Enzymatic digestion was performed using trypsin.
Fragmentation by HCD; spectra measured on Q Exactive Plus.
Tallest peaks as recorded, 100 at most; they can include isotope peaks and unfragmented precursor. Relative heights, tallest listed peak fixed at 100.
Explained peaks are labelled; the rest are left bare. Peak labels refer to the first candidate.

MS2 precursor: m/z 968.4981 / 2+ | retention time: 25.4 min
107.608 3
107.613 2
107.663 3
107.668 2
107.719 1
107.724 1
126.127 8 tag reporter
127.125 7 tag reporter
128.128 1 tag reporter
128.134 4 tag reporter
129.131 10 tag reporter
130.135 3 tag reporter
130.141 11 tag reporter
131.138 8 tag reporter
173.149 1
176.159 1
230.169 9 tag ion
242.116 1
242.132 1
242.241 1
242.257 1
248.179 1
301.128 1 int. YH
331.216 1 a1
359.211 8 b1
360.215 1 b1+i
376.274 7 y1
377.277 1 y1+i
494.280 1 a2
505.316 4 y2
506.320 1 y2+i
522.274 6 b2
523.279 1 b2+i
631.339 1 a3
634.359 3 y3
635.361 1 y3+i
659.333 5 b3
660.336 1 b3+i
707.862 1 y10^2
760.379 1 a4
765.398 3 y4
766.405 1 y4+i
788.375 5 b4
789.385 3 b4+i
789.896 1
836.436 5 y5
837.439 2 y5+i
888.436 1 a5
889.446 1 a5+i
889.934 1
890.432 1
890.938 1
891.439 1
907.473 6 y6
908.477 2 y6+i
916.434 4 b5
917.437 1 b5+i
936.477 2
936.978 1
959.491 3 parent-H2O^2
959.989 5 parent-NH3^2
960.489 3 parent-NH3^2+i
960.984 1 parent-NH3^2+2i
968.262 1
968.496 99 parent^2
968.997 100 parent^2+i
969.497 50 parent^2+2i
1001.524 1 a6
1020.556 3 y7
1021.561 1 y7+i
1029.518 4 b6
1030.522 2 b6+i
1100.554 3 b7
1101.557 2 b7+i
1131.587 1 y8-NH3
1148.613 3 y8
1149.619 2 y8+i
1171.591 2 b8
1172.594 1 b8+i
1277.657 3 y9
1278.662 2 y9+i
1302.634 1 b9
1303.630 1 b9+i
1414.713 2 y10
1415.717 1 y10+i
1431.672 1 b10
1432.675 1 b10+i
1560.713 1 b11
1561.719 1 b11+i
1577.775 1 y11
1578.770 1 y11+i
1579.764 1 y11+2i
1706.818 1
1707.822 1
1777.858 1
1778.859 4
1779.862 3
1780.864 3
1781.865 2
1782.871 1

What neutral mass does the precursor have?
First m/z − 1.00728, then × 2: 1934.982 Da.

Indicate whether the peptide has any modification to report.
Yes. Modification list: a TMT 6/10/11-plex tag on the N-terminus and a TMT 6/10/11-plex tag on K12.

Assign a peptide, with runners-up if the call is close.
(tmt)-EYHEQLAAMEEK(tmt) - 99%

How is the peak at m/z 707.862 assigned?
m/z: 707.862 | Ion: y10^2 | Description: the last 10 residues (HEQLAAMEEK), charge 2+

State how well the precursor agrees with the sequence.
Calculated m/z 968.4980 implies an error of +0.1 ppm.

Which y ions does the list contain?
y1, y2, y3, y4, y5, y6, y7, y8, y9, y10 and y11.